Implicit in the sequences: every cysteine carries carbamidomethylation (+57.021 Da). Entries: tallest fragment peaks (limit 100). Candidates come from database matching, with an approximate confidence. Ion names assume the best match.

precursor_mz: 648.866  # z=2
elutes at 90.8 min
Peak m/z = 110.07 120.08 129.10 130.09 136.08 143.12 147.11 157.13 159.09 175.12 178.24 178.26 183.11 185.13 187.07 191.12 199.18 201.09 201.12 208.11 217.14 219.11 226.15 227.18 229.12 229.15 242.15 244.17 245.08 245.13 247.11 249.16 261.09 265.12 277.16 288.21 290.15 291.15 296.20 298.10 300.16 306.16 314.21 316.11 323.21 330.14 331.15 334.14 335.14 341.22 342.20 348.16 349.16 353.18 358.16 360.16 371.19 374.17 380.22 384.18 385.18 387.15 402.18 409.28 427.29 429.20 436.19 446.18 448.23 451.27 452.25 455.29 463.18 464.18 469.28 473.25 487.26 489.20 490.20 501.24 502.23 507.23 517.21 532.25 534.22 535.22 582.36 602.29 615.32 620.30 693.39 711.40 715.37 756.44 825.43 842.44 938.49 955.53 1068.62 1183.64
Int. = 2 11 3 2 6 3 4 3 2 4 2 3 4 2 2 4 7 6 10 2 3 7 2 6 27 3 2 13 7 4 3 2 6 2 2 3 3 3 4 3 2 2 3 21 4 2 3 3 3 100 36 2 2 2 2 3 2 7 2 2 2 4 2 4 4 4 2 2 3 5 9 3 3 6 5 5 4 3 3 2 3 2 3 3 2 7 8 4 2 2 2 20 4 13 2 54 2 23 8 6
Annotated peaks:
147.11	y1 +K
244.17	y2 +P
341.22	y3 +P
469.28	y4 +Q
582.36	y5 +I
711.40	y6 +E
842.44	y7 +M
955.53	y8 +L
1068.62	y9 +L
1183.64	y10 +D
229.12	b2 +LD
342.20	b3 +L
455.29	b4 +L
715.37	b6 +ME
129.10	y1-H2O
130.09	y1-NH3
226.15	y2-H2O
323.21	y3-H2O
451.27	y4-H2O
452.25	y4-NH3
693.39	y6-H2O
201.12	a2
314.21	a3
427.29	a4
199.18	internal LL-CO
217.14	internal LM-CO
227.18	internal LL
242.15	internal IQ
245.13	internal LM
261.09	internal ME
353.18	internal EIQ-H2O
371.19	internal EIQ
374.17	internal LME
473.25	internal DLLM
487.26	internal LLME
502.23	internal MEIQ
Proposed sequence: LDLLMEIQPPK
How sure: 99%
Modified residues: none
Bonds covered: 10 of 10
From protein: Zinc-finger protein (Moth_1192, Q2RJ83)
Neutral mass: 1295.717 Da
Order taken from the database: none

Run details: Sample source (organism): Moorella thermoacetica ATCC 39073. Sample conditions: strain: ATCC 39073. The protease used was trypsin. Instrument: Orbitrap Fusion Lumos (fragmentation by HCD).